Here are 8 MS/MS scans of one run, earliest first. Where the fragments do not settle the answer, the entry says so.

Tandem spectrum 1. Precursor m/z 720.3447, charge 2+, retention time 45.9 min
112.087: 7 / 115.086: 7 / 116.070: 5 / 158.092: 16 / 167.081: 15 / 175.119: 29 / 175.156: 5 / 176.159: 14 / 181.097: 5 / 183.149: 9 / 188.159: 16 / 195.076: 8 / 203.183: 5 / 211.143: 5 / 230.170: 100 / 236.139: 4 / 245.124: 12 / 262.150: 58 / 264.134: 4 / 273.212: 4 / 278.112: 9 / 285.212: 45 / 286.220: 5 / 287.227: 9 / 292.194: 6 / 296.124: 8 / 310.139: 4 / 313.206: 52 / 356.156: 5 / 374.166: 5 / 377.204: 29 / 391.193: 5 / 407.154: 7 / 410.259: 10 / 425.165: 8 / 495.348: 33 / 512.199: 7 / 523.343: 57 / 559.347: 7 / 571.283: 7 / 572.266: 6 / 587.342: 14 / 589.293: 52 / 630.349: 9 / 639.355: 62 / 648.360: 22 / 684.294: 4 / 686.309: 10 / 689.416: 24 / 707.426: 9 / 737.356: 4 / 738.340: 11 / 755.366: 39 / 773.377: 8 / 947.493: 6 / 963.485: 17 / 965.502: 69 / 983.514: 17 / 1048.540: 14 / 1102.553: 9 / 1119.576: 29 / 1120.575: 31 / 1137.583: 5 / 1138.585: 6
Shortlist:
1. [TMT6plex]-M[Oxidation]PLPS[Phospho]PTESR, 0.99
Calculated mass: 1438.6730 Da | Error: +1.3 ppm | Bond coverage: 6 of 9 | Protein: Centriole and centriolar satellite protein OFD1 (OFD1, O75665)
What each peak is: 175.119 (y(1)); 262.150 (y(2)); 391.193 (y(3)); 589.293 (y(5)); 377.204 (b(1)); 587.342 (b(3)); 158.092 (y(1)-NH3); 245.124 (y(2)-NH3); 374.166 (y(3)-NH3); 571.283 (y(5)-H2O); 572.266 (y(5)-NH3); 755.366 (y(7)-H3PO4); 965.502 (y(9)-H3PO4); 410.259 (b(2)-CH4SO); 523.343 (b(3)-CH4SO); 559.347 (a(3)); 112.087 (R-NH3 immonium); 230.170 (intact tag)

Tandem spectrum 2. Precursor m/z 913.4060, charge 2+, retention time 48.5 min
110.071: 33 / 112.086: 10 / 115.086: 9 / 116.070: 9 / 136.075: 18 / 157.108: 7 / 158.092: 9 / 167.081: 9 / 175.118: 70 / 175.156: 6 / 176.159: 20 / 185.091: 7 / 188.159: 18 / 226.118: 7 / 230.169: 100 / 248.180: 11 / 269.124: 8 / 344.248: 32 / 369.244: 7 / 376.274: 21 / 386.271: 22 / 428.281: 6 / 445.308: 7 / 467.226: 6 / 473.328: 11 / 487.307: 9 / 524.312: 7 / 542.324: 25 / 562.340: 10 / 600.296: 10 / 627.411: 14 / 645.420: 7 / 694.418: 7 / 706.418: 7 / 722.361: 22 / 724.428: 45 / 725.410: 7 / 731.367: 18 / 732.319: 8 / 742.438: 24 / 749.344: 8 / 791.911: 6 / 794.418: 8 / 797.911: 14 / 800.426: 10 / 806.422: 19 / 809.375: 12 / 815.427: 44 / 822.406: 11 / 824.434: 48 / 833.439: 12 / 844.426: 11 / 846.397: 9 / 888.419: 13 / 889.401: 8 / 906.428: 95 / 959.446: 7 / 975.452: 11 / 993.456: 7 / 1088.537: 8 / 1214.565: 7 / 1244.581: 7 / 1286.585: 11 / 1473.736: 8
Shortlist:
1. [TMT6plex]-RSS[Phospho]LS[Phospho]PPSSAYER, 0.70
2. [TMT6plex]-RS[Phospho]SLS[Phospho]PPSSAYER, 0.30
Protein: Histone-lysine N-methyltransferase SETD2 (SETD2, Q9BYW2)
What each peak is (first sequence): 175.118 (y(1)); 467.226 (y(3)); 809.375 (y(7)); 906.428 (y(8)); 386.271 (b(1)); 157.108 (y(1)-H2O); 158.092 (y(1)-NH3); 888.419 (y(8)-H2O); 889.401 (y(8)-NH3); 975.452 (y(9)-H3PO4); 1088.537 (y(10)-H3PO4); 542.324 (b(3)-H3PO4); 822.406 (b(5)-H3PO4); 445.308 (a(2)); 112.086 (R-NH3 immonium); 136.075 (Y immonium); 230.169 (intact tag)

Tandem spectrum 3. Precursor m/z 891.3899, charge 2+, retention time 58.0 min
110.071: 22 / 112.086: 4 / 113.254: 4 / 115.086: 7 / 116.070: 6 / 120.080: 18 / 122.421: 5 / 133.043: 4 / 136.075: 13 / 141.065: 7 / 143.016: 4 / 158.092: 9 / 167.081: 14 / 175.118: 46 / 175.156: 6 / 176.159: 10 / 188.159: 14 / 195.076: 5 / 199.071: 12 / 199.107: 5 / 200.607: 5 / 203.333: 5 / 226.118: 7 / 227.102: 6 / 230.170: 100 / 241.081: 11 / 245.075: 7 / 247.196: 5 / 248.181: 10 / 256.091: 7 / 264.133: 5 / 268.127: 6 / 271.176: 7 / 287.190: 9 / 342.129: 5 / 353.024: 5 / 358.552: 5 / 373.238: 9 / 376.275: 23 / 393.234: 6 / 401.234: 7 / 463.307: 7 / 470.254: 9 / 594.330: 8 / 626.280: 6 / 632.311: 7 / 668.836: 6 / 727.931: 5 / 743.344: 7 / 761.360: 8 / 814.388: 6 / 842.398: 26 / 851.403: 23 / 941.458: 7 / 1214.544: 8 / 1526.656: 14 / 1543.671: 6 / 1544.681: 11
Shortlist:
1. [TMT6plex]-GNS[Phospho]GSEAC[Carbamidomethyl]TSSFLR, 0.85
Calculated mass: 1780.7654 Da | Error: -0.1 ppm | Bond coverage: 5 of 13 | Protein: Zinc finger protein 106 (ZNF106, Q9H2Y7)
What each peak is: 175.118 (y(1)); 941.458 (y(8)); 1214.544 (y(11)); 287.190 (b(1)); 401.234 (b(2)); 158.092 (y(1)-NH3); 271.176 (y(2)-NH3); 470.254 (b(3)-H3PO4); 743.344 (b(6)-H3PO4); 814.388 (b(7)-H3PO4); 373.238 (a(2)); 842.398 (p-H3PO4++); 112.086 (R-NH3 immonium); 120.080 (F immonium); 133.043 (C(cam) immonium); 230.170 (intact tag)

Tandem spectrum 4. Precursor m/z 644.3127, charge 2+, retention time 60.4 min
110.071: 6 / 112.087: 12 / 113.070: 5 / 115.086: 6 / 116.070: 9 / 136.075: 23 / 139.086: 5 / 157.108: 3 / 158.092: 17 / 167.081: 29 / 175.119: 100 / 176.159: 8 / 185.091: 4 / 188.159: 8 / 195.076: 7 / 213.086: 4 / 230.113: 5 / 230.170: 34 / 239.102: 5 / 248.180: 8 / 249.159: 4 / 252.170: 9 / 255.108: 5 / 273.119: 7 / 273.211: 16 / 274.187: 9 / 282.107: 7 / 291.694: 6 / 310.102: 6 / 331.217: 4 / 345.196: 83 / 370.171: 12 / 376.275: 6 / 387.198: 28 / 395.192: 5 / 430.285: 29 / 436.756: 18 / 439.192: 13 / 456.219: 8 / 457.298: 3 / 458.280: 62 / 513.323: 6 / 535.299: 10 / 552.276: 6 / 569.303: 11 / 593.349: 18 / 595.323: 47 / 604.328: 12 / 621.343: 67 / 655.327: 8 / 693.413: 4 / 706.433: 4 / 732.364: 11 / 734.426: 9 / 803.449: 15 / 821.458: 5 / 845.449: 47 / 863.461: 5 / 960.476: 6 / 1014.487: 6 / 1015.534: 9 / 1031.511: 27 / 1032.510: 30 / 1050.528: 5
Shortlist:
1. [TMT6plex]-DIYLS[Phospho]PDR, 0.99
Calculated mass: 1286.6111 Da | Error: -0.2 ppm | Bond coverage: 6 of 7 | Protein: U2 small nuclear ribonucleoprotein auxiliary factor 35 kDa subunit-related protein 2 (ZRSR2, Q15696)
What each peak is: 175.119 (y(1)); 387.198 (y(3)); 345.196 (b(1)); 458.280 (b(2)); 621.343 (b(3)); 734.426 (b(4)); 157.108 (y(1)-H2O); 158.092 (y(1)-NH3); 273.119 (y(2)-NH3); 370.171 (y(3)-NH3); 456.219 (y(4)-H3PO4); 569.303 (y(5)-H3PO4); 732.364 (y(6)-H3PO4); 845.449 (y(7)-H3PO4); 803.449 (b(5)-H3PO4); 1015.534 (b(7)-H3PO4); 430.285 (a(2)); 593.349 (a(3)); 706.433 (a(4)); 595.323 (p-H3PO4++); 185.091 (internal-PD-CO); 213.086 (internal-PD); 112.087 (R-NH3 immonium); 136.075 (Y immonium); 230.170 (intact tag)

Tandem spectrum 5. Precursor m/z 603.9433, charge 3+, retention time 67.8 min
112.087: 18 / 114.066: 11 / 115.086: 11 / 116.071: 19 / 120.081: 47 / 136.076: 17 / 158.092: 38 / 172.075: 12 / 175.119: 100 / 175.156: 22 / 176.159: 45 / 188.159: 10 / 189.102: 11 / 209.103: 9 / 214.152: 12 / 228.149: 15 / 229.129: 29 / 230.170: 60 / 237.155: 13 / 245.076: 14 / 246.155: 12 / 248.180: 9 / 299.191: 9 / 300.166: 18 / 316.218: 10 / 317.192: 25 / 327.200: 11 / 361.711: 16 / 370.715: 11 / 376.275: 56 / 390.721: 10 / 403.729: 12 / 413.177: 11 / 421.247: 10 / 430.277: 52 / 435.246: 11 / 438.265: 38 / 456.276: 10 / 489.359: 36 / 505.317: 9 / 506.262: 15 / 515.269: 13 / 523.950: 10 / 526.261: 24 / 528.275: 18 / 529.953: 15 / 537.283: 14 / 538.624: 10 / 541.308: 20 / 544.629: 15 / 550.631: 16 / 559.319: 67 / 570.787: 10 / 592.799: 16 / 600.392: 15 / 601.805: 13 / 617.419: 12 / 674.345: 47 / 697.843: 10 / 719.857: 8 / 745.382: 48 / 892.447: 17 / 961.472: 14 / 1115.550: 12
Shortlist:
1. [TMT6plex]-SRPT[Phospho]S[Phospho]FADELAAR, 0.70
2. [TMT6plex]-S[Phospho]RPTS[Phospho]FADELAAR, 0.25
What each peak is (first sequence): 175.119 (y(1)); 246.155 (y(2)); 317.192 (y(3)); 430.277 (y(4)); 559.319 (y(5)); 674.345 (y(6)); 745.382 (y(7)); 892.447 (y(8)); 237.155 (b(2)++); 158.092 (y(1)-NH3); 229.129 (y(2)-NH3); 300.166 (y(3)-NH3); 541.308 (y(5)-H2O); 961.472 (y(9)-H3PO4); 456.276 (b(2)-NH3); 228.149 (b(2)-H2O++); 327.200 (b(4)-H3PO4++); 245.076 (internal-DE); 112.087 (R-NH3 immonium); 120.081 (F immonium); 230.170 (intact tag)

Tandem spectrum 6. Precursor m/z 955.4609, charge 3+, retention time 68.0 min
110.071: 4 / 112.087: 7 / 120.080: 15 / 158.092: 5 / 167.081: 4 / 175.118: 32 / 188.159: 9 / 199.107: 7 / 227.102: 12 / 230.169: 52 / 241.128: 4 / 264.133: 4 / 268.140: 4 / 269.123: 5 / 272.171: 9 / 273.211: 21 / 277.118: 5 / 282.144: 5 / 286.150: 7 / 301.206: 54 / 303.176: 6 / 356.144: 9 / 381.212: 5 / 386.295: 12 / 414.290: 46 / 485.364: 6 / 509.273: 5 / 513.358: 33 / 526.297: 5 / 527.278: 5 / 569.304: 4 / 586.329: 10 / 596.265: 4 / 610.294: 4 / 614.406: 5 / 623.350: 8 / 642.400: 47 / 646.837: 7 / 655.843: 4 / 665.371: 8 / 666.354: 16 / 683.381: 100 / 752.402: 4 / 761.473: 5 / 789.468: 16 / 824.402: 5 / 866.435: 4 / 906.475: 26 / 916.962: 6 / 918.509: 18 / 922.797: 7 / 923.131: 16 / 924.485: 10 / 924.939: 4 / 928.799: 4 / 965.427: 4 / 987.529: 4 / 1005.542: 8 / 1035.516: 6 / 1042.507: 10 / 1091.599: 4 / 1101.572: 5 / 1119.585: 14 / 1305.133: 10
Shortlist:
1. [TMT6plex]-ALVEFESNPEETREPGS[Phospho]PPSVQR, 0.99
Calculated mass: 2863.3592 Da | Error: +0.6 ppm | Bond coverage: 13 of 22 | Protein: Coiled-coil domain-containing protein 86 (CCDC86, Q9H6F5)
What each peak is: 175.118 (y(1)); 303.176 (y(2)); 586.329 (y(5)); 683.381 (y(6)); 301.206 (b(1)); 414.290 (b(2)); 513.358 (b(3)); 642.400 (b(4)); 789.468 (b(5)); 918.509 (b(6)); 1005.542 (b(7)); 1119.585 (b(8)); 866.435 (b(13)++); 158.092 (y(1)-NH3); 286.150 (y(2)-NH3); 569.304 (y(5)-NH3); 665.371 (y(6)-H2O); 666.354 (y(6)-NH3); 752.402 (y(7)-H3PO4); 906.475 (y(9)-H3PO4); 1035.516 (y(10)-H3PO4); 646.837 (y(12)-H3PO4++); 824.402 (y(15)-H3PO4++); 924.939 (y(17)-H3PO4++); 987.529 (b(7)-H2O); 1101.572 (b(8)-H2O); 1042.507 (b(17)-H3PO4++); 273.211 (a(1)); 386.295 (a(2)); 485.364 (a(3)); 614.406 (a(4)); 761.473 (a(5)); 922.797 (p-H3PO4+++); 199.107 (internal-PE-CO); 227.102 (internal-PE); 264.133 (internal-PPS-H2O); 277.118 (internal-EF); 282.144 (internal-PPS); 356.144 (internal-PEE); 381.212 (internal-PPSV); 509.273 (internal-PPSVQ); 112.087 (R-NH3 immonium); 120.080 (F immonium); 230.169 (intact tag); 923.131 (p-H3PO4+++ isotope)

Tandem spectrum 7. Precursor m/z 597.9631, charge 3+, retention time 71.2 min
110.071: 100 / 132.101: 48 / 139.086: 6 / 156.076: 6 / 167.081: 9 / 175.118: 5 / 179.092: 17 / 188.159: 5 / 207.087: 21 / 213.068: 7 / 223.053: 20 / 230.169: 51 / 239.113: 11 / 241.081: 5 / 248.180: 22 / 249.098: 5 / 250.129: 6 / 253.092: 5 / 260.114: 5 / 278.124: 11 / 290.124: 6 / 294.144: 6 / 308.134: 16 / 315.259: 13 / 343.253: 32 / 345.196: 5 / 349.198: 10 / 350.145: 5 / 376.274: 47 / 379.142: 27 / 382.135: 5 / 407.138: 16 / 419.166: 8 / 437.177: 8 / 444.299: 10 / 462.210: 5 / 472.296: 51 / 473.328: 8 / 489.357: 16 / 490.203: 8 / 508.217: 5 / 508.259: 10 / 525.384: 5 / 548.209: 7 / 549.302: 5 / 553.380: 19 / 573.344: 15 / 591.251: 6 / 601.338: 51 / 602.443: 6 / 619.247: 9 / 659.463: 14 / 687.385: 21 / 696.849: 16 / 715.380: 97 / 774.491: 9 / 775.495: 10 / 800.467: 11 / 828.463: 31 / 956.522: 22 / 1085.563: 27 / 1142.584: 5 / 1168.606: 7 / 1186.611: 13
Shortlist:
1. [TMT6plex]-LEENLQETHS[Phospho]AVL, 0.95
2. [TMT6plex]-LEENLQET[Phospho]HSAVL, 0.05
Calculated mass: 1790.8655 Da | Error: +1.1 ppm | Bond coverage: 9 of 12 | Protein: Solute carrier family 35 member F2 (SLC35F2, Q8IXU6)
What each peak is (first sequence): 132.101 (y(1)); 343.253 (b(1)); 472.296 (b(2)); 601.338 (b(3)); 715.380 (b(4)); 828.463 (b(5)); 956.522 (b(6)); 1085.563 (b(7)); 1186.611 (b(8)); 1168.606 (b(8)-H2O); 696.849 (b(10)-H3PO4++); 315.259 (a(1)); 444.299 (a(2)); 573.344 (a(3)); 687.385 (a(4)); 800.467 (a(5)); 239.113 (internal-TH); 110.071 (H immonium); 230.169 (intact tag)

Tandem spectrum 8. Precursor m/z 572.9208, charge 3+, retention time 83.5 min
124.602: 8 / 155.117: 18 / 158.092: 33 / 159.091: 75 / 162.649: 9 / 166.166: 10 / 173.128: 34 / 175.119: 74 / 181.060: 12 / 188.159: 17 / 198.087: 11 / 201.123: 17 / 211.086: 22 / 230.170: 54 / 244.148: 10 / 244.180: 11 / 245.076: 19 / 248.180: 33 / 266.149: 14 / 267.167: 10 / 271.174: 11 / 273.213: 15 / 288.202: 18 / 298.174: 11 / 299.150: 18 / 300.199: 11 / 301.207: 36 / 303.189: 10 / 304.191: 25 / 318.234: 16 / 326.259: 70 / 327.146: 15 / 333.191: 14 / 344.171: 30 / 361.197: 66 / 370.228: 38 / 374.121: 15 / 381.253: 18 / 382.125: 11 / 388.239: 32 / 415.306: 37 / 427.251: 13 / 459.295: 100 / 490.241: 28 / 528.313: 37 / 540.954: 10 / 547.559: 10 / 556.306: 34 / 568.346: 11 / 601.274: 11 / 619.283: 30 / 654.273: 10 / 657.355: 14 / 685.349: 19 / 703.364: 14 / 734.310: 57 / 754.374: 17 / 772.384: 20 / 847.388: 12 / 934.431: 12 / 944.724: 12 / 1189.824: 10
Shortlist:
1. [TMT6plex]-ASWES[Phospho]LDEEWR, 0.50
2. [TMT6plex]-AS[Phospho]WESLDEEWR, 0.50
Protein: Cdc42 effector protein 1 (CDC42EP1, Q00587)
What each peak is (first sequence): 175.119 (y(1)); 361.197 (y(2)); 490.241 (y(3)); 619.283 (y(4)); 734.310 (y(5)); 847.388 (y(6)); 301.207 (b(1)); 388.239 (b(2)); 703.364 (b(4)); 158.092 (y(1)-NH3); 344.171 (y(2)-NH3); 601.274 (y(4)-H2O); 370.228 (b(2)-H2O); 556.306 (b(3)-H2O); 685.349 (b(4)-H2O); 772.384 (b(5)-H3PO4); 273.213 (a(1)); 245.076 (internal-DE); 374.121 (internal-DEE); 159.091 (W immonium); 230.170 (intact tag)

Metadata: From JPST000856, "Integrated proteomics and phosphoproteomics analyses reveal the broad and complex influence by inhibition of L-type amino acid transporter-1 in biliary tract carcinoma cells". The material is from Homo sapiens. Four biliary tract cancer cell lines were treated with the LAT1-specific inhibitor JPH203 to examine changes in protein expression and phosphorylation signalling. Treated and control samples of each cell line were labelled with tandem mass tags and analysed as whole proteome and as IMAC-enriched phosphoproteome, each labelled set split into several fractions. Experimental condition: strain: KKU-100; material: biliary tract cancer cells; extract: IMAC phosphopeptide enrichment. Protease: trypsin. The measurements were made on Q Exactive.